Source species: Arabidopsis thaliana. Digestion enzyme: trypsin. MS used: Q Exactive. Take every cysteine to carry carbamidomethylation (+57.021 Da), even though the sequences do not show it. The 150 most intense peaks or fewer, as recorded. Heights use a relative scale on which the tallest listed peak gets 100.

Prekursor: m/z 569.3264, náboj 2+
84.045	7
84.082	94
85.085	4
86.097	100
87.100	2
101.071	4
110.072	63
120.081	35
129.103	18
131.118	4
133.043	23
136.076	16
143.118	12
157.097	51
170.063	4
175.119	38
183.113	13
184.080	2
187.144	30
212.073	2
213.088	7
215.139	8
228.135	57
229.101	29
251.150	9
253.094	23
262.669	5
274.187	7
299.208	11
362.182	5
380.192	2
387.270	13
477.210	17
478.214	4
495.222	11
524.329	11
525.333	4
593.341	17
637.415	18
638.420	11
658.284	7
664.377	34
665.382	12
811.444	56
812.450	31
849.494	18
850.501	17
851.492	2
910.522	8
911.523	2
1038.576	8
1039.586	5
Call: VGAVFASAFLR
Confidence: confident
Also possible: none in contention
Modified residues: none; Explained intensity: 48%; Bonds covered: 7 of 10; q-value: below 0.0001; Source protein: Indole-3-acetic acid-amido synthetase GH3.17 (GH3.17, Q9FZ87); Location: 218-228; Neutral mass: 1136.638 Da; Residues the ladder does not order: S7-L10
Peaks accounted for:
imm(L/I) 86.097
imm(L/I) isotope 87.100
imm(F) 120.081
a2+ 129.103
b2+ 157.097
y1+ 175.119
b3+ 228.135
y5+ 593.341
y6+ 664.377
y6+ isotope 665.382
y7+ 811.444
y7+ isotope 812.450
y8+ 910.522
y8+ isotope 911.523
y10+ 1038.576
y10+ isotope 1039.586